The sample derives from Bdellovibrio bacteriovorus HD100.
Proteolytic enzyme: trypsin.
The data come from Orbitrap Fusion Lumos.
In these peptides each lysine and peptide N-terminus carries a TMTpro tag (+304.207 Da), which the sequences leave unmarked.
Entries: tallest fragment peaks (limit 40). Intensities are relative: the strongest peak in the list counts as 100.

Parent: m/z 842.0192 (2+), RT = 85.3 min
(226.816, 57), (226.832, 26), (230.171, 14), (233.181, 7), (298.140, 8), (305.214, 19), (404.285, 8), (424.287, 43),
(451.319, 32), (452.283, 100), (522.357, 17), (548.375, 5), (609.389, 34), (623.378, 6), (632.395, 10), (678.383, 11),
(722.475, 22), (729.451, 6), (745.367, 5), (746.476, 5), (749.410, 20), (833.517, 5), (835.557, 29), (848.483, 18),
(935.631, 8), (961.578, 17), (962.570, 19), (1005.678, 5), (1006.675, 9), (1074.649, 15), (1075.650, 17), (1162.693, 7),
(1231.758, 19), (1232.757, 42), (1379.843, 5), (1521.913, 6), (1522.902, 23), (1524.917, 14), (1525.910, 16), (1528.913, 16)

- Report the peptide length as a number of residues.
  Length: 10 residues.

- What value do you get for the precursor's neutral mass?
  1682.024 Da. Working: subtract the proton mass 1.00728 from the m/z, then multiply by 2.

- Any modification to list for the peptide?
  None.

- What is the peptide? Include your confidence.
  FPEAVLLSAK (confidence 0.99)

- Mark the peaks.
  298.14 internal-PEA | 305.21 tag ion | 424.29 a1 | 451.32 y1 | 452.28 b1 | 522.36 y2 | 609.39 y3 | 623.38 internal-PEAVLL | 678.38 b3 | 722.48 y4 | 749.41 b4 | 833.52 prec-NH3²⁺ | 835.56 y5 | 848.48 b5 | 961.58 b6 | 1074.65 b7 | 1075.65 b7 M+1 | 1231.76 y9

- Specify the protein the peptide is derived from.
  Lipid/polyisoprenoid-binding YceI-like domain-containing protein (Bd2527, Q6MK83), residues 84 to 93.

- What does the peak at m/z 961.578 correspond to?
  Ion: b6. m/z: 961.578. Corresponds to the first 6 residues (FPEAVL), charge 1+.